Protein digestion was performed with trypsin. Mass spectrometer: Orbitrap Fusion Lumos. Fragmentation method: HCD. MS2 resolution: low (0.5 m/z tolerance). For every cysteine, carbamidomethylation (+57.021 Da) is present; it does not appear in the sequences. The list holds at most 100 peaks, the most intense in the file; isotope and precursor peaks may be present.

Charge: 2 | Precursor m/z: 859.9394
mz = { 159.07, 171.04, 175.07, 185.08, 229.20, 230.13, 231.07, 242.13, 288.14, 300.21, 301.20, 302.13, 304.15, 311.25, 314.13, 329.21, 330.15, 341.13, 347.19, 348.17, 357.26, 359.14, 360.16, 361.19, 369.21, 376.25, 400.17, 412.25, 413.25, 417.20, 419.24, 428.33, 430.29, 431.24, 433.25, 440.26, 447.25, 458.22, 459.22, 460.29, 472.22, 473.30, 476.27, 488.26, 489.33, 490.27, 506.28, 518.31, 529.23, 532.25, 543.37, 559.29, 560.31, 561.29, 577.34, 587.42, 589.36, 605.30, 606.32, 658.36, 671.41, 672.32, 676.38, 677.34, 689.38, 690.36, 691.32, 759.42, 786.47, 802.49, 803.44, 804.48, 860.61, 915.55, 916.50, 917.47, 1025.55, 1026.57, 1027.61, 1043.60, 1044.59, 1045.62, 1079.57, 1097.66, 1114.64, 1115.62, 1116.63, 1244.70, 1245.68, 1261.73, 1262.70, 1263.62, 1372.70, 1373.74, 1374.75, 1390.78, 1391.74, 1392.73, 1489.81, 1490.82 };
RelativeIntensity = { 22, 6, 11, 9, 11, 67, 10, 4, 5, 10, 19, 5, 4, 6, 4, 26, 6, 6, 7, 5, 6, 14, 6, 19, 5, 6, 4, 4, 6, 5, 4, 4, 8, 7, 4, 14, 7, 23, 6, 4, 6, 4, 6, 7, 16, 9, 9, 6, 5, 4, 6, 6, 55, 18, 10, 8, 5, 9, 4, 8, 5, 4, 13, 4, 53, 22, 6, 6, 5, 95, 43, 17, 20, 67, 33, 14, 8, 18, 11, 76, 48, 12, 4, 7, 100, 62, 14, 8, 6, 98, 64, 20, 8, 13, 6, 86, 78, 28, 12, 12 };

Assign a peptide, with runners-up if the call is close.
#1 SAAVEFAQILEAQGER (near certain)

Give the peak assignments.
159.07: b2, 175.07: y1, 230.13: b3, 301.20: a4, 304.15: y2, 311.25: b4-H2O, 329.21: b4, 361.19: y3, 430.29: a5, 440.26: b5-H2O, 458.22: b5, 459.22: b5 isotope, 472.22: y4-NH3, 489.33: y4, 543.37: y5-NH3, 560.31: y5, 561.29: y5 isotope, 577.34: a6, 587.42: b6-H2O, 605.30: b6, 606.32: b6 isotope, 658.36: b7-H2O, 671.41: y6-H2O, 676.38: b7, 677.34: b7 isotope, 689.38: y6, 690.36: y6 isotope, 786.47: b8-H2O, 802.49: y7, 803.44: y7 isotope, 804.48: b8, 915.55: y8, 916.50: y8 isotope, 1025.55: y9-H2O, 1026.57: y9-NH3, 1027.61: y9-NH3 isotope, 1043.60: y9, 1044.59: y9 isotope, 1097.66: y10-NH3, 1114.64: y10, 1115.62: y10 isotope, 1244.70: y11-NH3, 1245.68: y11-NH3 isotope, 1261.73: y11, 1262.70: y11 isotope, 1372.70: y12-H2O, 1373.74: y12-NH3, 1374.75: y12-NH3 isotope, 1390.78: y12, 1391.74: y12 isotope, 1489.81: y13, 1490.82: y13 isotope

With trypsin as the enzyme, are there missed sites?
None present.